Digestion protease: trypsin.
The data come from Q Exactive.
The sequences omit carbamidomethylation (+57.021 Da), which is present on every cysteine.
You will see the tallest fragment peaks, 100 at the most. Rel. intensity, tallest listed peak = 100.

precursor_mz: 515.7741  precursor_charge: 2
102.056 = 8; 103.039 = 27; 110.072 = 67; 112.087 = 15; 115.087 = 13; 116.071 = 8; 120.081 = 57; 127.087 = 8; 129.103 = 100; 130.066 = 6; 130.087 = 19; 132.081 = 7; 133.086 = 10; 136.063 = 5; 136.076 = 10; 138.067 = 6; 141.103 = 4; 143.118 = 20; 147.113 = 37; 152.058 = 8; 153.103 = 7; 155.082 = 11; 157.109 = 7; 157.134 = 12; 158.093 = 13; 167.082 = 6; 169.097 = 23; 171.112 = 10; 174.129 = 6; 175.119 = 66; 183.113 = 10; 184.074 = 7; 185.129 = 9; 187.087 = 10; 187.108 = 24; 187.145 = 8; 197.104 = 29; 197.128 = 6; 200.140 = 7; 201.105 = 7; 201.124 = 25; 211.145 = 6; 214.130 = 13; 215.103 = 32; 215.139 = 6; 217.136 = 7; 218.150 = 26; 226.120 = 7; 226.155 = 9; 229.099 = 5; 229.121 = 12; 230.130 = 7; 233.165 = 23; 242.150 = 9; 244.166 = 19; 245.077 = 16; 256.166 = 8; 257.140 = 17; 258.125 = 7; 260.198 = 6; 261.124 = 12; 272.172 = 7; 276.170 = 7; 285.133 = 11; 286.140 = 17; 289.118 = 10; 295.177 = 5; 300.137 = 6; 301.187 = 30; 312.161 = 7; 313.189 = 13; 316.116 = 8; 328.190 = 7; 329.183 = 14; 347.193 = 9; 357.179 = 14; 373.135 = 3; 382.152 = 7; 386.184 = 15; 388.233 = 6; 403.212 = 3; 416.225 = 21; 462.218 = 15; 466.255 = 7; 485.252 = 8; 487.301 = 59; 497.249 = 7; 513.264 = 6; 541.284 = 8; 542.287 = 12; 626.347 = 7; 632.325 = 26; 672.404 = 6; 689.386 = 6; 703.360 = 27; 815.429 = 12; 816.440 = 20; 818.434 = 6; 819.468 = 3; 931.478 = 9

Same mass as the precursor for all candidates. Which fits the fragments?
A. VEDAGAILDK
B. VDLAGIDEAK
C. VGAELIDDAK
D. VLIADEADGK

B = VDLAGIDEAK. b and y ions matched to peaks: 3 for A, 10 for B, 4 for C and 2 for D.

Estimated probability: 99%
Marked peaks: 102.056 -> imm E | 129.103 -> y1-H2O | 130.087 -> y1-NH3 | 147.113 -> y1 | 187.108 -> a2 | 200.140 -> y2-H2O | 201.124 -> y2-NH3 | 215.103 -> b2 | 218.150 -> y2 | 242.150 -> internal LAG | 286.140 -> internal GID | 316.116 -> internal DEA | 328.190 -> b3 | 329.183 -> y3-H2O | 347.193 -> y3 | 357.179 -> internal DLAG | 462.218 -> y4 | 632.325 -> y6 | 703.360 -> y7 | 816.440 -> y8 | 931.478 -> y9